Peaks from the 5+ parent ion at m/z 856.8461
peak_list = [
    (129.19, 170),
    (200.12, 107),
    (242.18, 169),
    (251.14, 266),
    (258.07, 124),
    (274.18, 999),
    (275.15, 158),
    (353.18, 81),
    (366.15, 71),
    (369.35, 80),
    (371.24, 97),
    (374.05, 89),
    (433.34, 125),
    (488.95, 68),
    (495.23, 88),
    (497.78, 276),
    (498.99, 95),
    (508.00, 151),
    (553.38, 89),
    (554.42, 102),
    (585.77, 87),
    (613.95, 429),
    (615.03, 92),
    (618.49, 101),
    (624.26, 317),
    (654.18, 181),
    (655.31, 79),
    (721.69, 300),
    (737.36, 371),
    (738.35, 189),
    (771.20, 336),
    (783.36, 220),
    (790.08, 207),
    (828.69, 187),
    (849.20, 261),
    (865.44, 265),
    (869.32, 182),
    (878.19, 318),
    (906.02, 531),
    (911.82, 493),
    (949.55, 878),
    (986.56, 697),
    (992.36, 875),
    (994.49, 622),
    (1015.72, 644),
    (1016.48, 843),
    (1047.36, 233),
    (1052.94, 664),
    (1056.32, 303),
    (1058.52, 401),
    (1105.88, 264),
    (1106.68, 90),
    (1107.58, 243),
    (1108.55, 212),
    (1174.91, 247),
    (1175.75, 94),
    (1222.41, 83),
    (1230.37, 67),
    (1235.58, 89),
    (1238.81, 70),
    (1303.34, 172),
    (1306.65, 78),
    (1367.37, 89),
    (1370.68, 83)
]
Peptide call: LHDEEIQELQAQIQEQHVQIDVDVSKPDLTAALRDVR as its M+1 isotope
Reliability: 75%
Also possible: LHDEEIQELQAQIQEQHVQ[Deamidated]IDVDVSKPDLTAALRDVR - 5%; none of these - 20%
Precursor neutral mass: 4279.194 Da (M+1 peak)
Peaks accounted for, assuming the first: 274.18 [y2] | 508.00 [y9^2] | 613.95 [y11^2] | 721.69 [y13^2] | 771.20 [y14^2] | 828.69 [y15^2] | 878.19 [y16^2] | 992.36 [y18^2] | 1056.32 [y19^2] | 1105.88 [y20^2] | 911.82 [y24^3] | 949.55 [y25^3] | 1015.72 [y27^3] | 1058.52 [y28^3] | 251.14 [b2] | 366.15 [b3] | 495.23 [b4] | 624.26 [b5] | 737.36 [b6] | 369.35 [b6^2] | 865.44 [b7] | 433.34 [b7^2] | 994.49 [b8] | 497.78 [b8^2] | 1107.58 [b9] | 554.42 [b9^2] | 1235.58 [b10] | 618.49 [b10^2] | 1306.65 [b11] | 371.24 [y3-H2O] | 488.95 [b8-H2O^2] | 783.36 [y21^3 or y7-NH3] | 738.35 [b6+i] | 1108.55 [b9+i]

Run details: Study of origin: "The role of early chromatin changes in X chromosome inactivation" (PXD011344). Sample from Mus musculus. Sample conditions: strain: TX1072 female embryonic stem cell line or derived clone; material: embryonic stem cell nuclear extract; extract: anti-FLAG immunoprecipitation, on-bead digest. Proteolysis: trypsin. Instrument: Orbitrap Fusion (fragmentation by HCD). The fragment scans are low resolution (about ±0.5 m/z).